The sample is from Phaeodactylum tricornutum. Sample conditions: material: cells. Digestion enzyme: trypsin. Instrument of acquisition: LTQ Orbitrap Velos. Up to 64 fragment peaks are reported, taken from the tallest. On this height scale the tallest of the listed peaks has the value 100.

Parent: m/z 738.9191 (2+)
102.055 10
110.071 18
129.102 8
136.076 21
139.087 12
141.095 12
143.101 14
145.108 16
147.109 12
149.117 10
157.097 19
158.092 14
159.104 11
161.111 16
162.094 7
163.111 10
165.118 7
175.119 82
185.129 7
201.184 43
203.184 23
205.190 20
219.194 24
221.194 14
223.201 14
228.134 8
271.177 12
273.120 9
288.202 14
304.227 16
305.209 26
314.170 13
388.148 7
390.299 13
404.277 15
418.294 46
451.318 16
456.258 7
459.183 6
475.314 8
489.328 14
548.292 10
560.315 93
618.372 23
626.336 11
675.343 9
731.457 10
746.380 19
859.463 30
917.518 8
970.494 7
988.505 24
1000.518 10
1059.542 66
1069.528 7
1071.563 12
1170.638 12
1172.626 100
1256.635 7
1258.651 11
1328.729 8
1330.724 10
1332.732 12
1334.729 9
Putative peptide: [iTRAQ8plex]-LAELADSNAIR - 0.99
Monoisotopic mass: 1475.8251 Da; Precursor error: -1.0 ppm; Intensity explained: 54%; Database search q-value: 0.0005; Species: Phaeodactylum tricornutum; Precursor neutral mass: 1475.824 Da
Peak assignments:
102.06: imm. E
158.09: y1-NH3
175.12: y1
185.13: internal LA
271.18: y2-NH3
273.12: internal SNA
288.20: y2
314.17: internal AEL
388.15: internal ADSN
390.30: a1
418.29: b1
456.26: y4-NH3
489.33: b2
560.32: y5
618.37: b3
675.34: y6
731.46: b4
746.38: y7
859.46: y8
917.52: b6
970.49: y9-H2O
988.51: y9
1059.54: y10
1172.63: b9-NH3